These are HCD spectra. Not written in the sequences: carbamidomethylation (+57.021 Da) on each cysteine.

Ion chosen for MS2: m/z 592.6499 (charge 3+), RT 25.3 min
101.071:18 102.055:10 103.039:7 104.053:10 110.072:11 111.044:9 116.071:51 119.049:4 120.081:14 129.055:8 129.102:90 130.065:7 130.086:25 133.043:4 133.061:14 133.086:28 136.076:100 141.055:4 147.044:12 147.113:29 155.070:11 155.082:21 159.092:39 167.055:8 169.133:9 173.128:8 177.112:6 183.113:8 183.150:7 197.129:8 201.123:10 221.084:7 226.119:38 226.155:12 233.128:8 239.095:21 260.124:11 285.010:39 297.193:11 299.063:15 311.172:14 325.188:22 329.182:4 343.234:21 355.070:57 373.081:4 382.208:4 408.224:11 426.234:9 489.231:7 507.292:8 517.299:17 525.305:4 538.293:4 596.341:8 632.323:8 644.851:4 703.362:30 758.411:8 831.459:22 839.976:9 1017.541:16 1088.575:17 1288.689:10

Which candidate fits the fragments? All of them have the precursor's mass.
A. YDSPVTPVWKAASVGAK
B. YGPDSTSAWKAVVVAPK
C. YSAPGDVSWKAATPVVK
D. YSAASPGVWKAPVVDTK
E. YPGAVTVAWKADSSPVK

E fits best. Counting the matched b and y ions gives 1 for A, 1 for B, 2 for C, 1 for D and 11 for E.

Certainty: 99%
Interpreted peaks: [(129.102, "y_1-H2O"), (130.086, "y_1-NH3"), (136.076, "Y immonium"), (147.113, "y_1"), (159.092, "W immonium"), (226.119, "int PGA"), (233.128, "a_2"), (325.188, "int PGAV"), (329.182, "int GAVT"), (343.234, "y_3"), (426.234, "int PGAVT"), (517.299, "y_5"), (525.305, "int PGAVTV"), (538.293, "y_16+++"), (632.323, "y_6"), (644.851, "y_12++"), (703.362, "y_7"), (758.411, "y_15++"), (831.459, "y_8"), (1017.541, "y_9"), (1088.575, "y_10"), (1288.689, "y_12")]